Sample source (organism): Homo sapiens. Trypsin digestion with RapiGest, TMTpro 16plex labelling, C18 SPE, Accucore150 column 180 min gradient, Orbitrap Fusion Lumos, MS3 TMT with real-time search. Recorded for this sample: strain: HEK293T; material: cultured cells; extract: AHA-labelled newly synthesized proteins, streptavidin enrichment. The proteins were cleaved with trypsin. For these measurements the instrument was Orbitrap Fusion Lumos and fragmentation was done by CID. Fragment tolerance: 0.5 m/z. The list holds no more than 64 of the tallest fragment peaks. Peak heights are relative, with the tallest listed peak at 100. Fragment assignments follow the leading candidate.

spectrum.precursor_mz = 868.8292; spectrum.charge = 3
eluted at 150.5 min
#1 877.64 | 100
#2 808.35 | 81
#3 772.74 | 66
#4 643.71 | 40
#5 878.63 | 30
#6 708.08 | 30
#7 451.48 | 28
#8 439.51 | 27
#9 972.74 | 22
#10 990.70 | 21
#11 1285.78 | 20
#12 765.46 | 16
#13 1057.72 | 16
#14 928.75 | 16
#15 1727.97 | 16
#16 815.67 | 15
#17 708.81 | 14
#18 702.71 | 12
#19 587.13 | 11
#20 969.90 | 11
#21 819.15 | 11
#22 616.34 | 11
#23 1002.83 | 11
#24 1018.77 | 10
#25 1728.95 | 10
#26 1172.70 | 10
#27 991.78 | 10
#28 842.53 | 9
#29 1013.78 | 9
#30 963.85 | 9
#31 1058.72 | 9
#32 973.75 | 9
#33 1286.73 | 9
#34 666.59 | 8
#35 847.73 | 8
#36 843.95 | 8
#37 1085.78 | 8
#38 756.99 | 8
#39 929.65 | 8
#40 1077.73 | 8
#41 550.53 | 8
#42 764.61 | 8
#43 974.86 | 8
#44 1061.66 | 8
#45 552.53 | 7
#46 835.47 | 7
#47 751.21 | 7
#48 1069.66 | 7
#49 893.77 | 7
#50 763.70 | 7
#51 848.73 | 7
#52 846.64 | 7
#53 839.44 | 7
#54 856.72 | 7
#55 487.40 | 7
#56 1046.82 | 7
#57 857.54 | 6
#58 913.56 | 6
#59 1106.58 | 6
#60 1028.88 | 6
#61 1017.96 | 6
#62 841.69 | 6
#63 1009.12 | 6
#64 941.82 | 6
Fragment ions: 439.51: y5²⁺, 451.48: y1, 587.13: b9²⁺, 643.71: b10²⁺, 666.59: y3, 702.71: b5, 708.08: b11²⁺ or y10-H2O²⁺, 772.74: b12²⁺, 808.35: b13²⁺, 815.67: b6, 877.64: y5, 878.63: y5 iso1, 928.75: b7, 929.65: b7 iso1, 972.74: y6-H2O, 973.75: y6-H2O iso1, 990.70: y6, 991.78: y6 iso1, 1013.78: b17²⁺, 1057.72: b8, 1058.72: b8 iso1, 1061.66: y7, 1077.73: b18²⁺, 1172.70: b9 or y8-H2O, 1285.78: b10, 1286.73: b10 iso1, 1727.97: b14, 1728.95: b14 iso1
Matches:
1) [TMTpro]-GLGGILLEDIEEALPNSQK[TMTpro] 0.99
PTMs: a TMTpro tag on the N-terminus and a TMTpro tag on K19; Monoisotopic mass: 2603.4667 Da; Precursor error: -0.4 ppm; Cleavages seen: 12 of 18; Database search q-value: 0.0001; Protein: Transcription initiation factor IIE subunit beta (GTF2E2, P29084); Species: Homo sapiens; Measured neutral mass: 2603.466 Da